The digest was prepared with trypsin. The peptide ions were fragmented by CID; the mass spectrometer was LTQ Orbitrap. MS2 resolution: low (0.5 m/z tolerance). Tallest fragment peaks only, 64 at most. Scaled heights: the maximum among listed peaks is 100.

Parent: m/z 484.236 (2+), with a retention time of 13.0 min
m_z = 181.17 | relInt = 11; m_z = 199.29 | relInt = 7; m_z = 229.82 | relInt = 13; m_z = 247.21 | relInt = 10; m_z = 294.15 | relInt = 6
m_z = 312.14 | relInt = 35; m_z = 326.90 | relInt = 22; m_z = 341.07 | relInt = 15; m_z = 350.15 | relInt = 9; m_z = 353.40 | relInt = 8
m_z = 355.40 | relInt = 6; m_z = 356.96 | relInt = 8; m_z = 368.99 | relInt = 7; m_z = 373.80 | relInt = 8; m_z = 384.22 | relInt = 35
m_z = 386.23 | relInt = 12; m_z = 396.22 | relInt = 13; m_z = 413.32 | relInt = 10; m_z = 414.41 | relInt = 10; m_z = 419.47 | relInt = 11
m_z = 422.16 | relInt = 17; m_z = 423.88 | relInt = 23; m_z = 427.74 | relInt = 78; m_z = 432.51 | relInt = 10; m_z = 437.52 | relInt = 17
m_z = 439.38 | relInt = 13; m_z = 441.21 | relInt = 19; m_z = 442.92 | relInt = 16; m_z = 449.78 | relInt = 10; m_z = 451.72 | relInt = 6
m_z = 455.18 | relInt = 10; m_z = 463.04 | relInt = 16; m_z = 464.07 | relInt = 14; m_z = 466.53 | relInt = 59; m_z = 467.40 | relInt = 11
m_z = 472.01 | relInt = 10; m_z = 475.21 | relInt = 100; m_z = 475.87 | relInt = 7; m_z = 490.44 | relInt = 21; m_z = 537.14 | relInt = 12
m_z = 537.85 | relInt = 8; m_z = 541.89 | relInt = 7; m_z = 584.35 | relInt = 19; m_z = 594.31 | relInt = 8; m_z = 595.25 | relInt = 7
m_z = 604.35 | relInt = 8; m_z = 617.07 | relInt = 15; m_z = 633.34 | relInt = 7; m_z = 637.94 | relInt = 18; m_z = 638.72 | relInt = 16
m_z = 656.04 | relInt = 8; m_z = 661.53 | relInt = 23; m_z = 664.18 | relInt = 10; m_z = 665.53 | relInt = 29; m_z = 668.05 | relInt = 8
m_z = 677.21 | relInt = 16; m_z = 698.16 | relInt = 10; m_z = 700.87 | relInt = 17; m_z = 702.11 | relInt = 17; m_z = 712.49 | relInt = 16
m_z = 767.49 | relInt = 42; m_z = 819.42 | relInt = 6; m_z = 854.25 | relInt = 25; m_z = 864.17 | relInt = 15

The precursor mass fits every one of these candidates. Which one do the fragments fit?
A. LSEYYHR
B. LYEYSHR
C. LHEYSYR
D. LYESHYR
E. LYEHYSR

A - LSEYYHR. Number of matched b and y ions: 8 for A, 4 for B, 3 for C, 3 for D and 3 for E.

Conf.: confident, 99%
Peak identities: y2-H2O (294.15), y2 (312.14), y5++ (384.22), y6++ (427.74), y5 (767.49), y6 (854.25)